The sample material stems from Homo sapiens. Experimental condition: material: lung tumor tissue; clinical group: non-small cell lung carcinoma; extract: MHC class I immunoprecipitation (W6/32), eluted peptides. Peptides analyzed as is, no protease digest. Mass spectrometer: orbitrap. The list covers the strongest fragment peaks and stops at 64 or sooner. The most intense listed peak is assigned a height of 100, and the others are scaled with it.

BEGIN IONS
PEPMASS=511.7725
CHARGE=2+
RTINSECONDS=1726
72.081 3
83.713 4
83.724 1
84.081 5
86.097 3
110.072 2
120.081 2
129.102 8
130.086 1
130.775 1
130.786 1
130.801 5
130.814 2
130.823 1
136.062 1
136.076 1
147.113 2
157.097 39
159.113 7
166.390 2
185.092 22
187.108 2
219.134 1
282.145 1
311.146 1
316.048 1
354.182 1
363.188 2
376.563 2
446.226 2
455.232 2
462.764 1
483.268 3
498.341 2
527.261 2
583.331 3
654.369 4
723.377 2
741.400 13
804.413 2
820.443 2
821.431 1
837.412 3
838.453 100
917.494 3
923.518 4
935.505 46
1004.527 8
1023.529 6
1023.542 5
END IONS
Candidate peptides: {"SPPSAARHSL": 0.99}
Mods: none; Chemical formula: C43H71N15O14; Precursor mass error: -0.0 ppm; Matched intensity: 73%; Bond coverage: 7 of 9; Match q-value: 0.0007; From protein: Homeobox protein MOX-2 (MEOX2, P50222); Residues: 99-108; Order not fixed by the main ion series: A6-H8
Peak annotations:
m/z 86.097: imm L/I
m/z 110.072: imm H
m/z 157.097: a2
m/z 185.092: b2
m/z 219.134: y2
m/z 282.145: b3
m/z 446.226: b9^2
m/z 483.268: internal-PSAAR
m/z 583.331: y5
m/z 654.369: y6
m/z 741.400: y7
m/z 804.413: b8
m/z 820.443: y8-18
m/z 821.431: y8-17
m/z 838.453: y8
m/z 917.494: y9-18
m/z 935.505: y9